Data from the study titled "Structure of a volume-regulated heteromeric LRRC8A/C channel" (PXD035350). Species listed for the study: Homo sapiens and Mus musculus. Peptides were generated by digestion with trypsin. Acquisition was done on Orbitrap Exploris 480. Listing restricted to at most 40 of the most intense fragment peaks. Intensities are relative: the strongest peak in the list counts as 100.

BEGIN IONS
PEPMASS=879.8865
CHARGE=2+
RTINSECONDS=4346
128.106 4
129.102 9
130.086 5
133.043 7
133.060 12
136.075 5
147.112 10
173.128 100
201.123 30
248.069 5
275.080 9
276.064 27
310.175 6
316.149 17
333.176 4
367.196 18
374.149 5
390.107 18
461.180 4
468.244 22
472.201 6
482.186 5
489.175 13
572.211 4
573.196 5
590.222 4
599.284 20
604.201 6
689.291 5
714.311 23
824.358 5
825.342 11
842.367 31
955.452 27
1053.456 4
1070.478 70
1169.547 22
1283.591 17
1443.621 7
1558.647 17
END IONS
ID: TVDC(+57.02)NVDIQDMTGYK
Probability correct: 99%
Theoretical neutral mass: 1757.7600 Da
Precursor error: -0.9 ppm
Share of listed intensity explained: 94%
Bond coverage: 13 of 14
Cleavage: one end was not made by the enzyme
Assignments:
147.112	y1
310.175	y2
367.196	y3
468.244	y4
599.284	y5
714.311	y6
842.367	y7
955.452	y8
1070.478	y9
1169.547	y10
1283.591	y11
1443.621	y12
1558.647	y13
201.123	b2
316.149	b3
590.222	b5
689.291	b6
129.102	y1-18
130.086	y1-17
824.358	y7-18
825.342	y7-17
1053.456	y9-17
572.211	b5-18
573.196	b5-17
173.128	a2
248.069	int DC(+57.02)-28
275.080	int C(+57.02)N
276.064	int DC(+57.02)
374.149	int C(+57.02)NV
390.107	int DC(+57.02)N
472.201	int DIQD
489.175	int VDC(+57.02)N
133.043	immonium C(cam)
136.075	immonium Y